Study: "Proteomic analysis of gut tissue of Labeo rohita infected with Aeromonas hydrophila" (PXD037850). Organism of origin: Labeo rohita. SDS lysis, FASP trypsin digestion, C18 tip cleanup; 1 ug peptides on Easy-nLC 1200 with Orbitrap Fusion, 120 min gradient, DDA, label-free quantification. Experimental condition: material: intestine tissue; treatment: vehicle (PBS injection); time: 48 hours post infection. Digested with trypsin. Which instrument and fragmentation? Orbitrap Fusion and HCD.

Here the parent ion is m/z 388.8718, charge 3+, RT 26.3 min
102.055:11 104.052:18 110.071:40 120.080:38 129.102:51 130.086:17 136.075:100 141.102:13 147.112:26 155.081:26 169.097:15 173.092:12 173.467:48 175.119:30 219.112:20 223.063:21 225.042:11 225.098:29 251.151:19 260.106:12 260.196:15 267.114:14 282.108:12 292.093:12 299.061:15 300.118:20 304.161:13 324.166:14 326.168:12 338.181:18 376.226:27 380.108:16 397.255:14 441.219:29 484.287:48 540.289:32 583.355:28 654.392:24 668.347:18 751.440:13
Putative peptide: NPSDPAVSHLK
Assignment confidence: secure
Calculated mass: 1163.5935 Da
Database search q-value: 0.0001
Observed mass: 1163.594 Da
Peak assignments: 110.071: imm(H), 129.102: y1-H2O, 130.086: y1-NH3, 147.112: y1, 260.196: y2, 282.108: b3-NH3, 300.118: internal PSD, 324.166: internal VSH, 338.181: internal SHL, 376.226: y7²⁺, 397.255: y3, 484.287: y4, 583.355: y5, 654.392: y6, 751.440: y7